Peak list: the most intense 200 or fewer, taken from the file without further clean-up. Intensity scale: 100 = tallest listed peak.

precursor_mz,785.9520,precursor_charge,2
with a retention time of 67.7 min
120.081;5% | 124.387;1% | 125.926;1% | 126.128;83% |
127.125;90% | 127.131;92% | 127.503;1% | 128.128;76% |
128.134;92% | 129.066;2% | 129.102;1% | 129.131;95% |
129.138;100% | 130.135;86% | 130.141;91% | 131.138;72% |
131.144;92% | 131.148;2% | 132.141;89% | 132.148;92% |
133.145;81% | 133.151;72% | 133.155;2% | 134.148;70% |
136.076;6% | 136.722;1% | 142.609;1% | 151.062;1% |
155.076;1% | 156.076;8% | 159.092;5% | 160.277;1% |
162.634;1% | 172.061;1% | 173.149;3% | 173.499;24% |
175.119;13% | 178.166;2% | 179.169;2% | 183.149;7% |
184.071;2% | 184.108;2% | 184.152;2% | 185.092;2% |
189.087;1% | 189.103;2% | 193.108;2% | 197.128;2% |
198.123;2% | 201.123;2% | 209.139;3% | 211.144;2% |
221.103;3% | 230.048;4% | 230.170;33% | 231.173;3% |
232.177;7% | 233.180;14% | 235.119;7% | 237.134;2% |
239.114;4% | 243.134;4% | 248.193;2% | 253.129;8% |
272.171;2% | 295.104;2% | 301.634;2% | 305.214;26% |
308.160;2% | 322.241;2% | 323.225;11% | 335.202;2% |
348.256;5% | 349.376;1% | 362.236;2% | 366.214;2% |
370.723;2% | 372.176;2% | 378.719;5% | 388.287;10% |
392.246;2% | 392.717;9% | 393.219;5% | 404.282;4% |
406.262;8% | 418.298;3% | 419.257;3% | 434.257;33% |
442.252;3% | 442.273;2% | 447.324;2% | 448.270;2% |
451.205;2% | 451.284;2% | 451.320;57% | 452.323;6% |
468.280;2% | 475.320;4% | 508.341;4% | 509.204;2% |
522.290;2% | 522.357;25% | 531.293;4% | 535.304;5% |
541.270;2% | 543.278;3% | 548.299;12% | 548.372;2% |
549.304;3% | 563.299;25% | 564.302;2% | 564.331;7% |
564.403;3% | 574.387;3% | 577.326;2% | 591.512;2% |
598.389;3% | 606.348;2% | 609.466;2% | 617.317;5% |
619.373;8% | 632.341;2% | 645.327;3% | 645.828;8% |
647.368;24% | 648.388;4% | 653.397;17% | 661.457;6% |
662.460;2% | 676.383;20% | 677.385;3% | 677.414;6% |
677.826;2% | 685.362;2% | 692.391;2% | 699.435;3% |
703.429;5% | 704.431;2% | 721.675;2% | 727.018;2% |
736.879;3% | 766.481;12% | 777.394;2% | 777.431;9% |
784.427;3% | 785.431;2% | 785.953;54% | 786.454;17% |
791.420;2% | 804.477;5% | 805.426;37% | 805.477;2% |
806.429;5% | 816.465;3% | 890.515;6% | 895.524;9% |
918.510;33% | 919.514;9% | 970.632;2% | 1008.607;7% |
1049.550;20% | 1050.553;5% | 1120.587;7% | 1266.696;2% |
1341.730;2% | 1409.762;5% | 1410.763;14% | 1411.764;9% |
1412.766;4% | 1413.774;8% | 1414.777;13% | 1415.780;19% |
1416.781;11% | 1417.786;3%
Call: (tmtpro)-EELELMAK(tmtpro) - almost certain
Monoisotopic mass: 1569.8933 Da | Bond coverage: 7 of 7 | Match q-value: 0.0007 | Observed mass: 1569.889 Da | Order not fixed by the main ion series: none
Identified fragments: tag reporter at 126.128, tag reporter at 127.125, tag reporter at 127.131, tag reporter at 128.128, tag reporter at 128.134, tag reporter at 129.131, tag reporter at 129.138, tag reporter at 130.135, tag reporter at 130.141, tag reporter at 131.138, tag reporter at 131.144, tag reporter at 131.148, tag reporter at 132.141, tag reporter at 132.148, tag reporter at 133.145, tag reporter at 133.151, tag reporter at 133.155, tag reporter at 134.148, int. EL at 243.134, cleaved tag at 305.214, int. ELE at 372.176, a1 at 406.262, b1 at 434.257, y5(2+) at 448.270, y1 at 451.320, y1 isotope at 452.323, y2 at 522.357, a2 at 535.304, b2 at 563.299, b2 isotope at 564.302, a3 at 648.388, y3 at 653.397, b3 at 676.383, b3 isotope at 677.385, y4 at 766.481, a4 at 777.431, p(2+) at 785.953, p(2+) isotope at 786.454, b4 at 805.426, b4 isotope at 806.429, a5 at 890.515, y5 at 895.524, b5 at 918.510, b5 isotope at 919.514, y6 at 1008.607, b6 at 1049.550, b6 isotope at 1050.553, b7 at 1120.587

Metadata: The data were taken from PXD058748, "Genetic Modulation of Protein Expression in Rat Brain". Material from Rattus norvegicus was analysed. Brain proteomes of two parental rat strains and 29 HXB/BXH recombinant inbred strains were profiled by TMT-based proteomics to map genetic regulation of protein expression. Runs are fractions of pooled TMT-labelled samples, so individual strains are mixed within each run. The sample: material: whole brain. Digestion enzyme: trypsin. Fragmentation by HCD; spectra measured on Orbitrap Fusion.